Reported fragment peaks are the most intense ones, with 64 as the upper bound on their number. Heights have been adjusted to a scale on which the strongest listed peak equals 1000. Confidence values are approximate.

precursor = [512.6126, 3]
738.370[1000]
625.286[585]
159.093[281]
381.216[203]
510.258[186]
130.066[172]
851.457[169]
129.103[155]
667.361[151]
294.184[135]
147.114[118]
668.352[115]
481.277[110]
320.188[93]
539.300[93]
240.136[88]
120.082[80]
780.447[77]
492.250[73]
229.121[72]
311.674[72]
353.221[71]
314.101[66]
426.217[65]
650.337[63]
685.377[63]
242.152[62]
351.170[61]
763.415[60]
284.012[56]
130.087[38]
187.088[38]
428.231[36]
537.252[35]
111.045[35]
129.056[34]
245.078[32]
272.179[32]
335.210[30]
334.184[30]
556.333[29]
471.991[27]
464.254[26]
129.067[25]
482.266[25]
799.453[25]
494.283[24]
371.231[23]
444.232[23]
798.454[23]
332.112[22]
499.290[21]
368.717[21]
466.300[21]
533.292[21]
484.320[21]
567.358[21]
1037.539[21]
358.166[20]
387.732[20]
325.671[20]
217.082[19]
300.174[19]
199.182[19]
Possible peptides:
#1 EKLQWLLDESFK | 99%
Modifications: none
Molecular formula: C72H110N16O21
Mass error: +8.3 ppm
Explained intensity: 75%
Bond coverage: 9 of 11
Neutral mass: 1534.816 Da
Stretches of unproven order: E1-L3
Peak assignments: y1 (147.114), y2 (294.184), y3 (381.216), y4 (510.258), y5 (625.286), y6 (738.370), y7 (851.457), y8 (1037.539), b3 (371.231), b4 (499.290), b5 (685.377), b6 (798.454), y1-H2O (129.103), y1-NH3 (130.087), y4-H2O (492.250), b2-H2O (240.136), b3-H2O (353.221), b4-H2O (481.277), b4-NH3 (482.266), b5-H2O (667.361), b5-H2O²⁺ (334.184), b6-H2O (780.447), internal-ES (217.082), internal-LD (229.121), internal-LQ (242.152), internal-DE (245.078), internal-WL-CO (272.179), internal-WL (300.174), internal-DES-H2O (314.101), internal-DES (332.112), internal-LDE (358.166), internal-LQW (428.231), immonium F (120.082), immonium W (159.093)

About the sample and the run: Biological source: Homo sapiens. Protein cleavage by trypsin. Tandem mass spectra were obtained by HCD.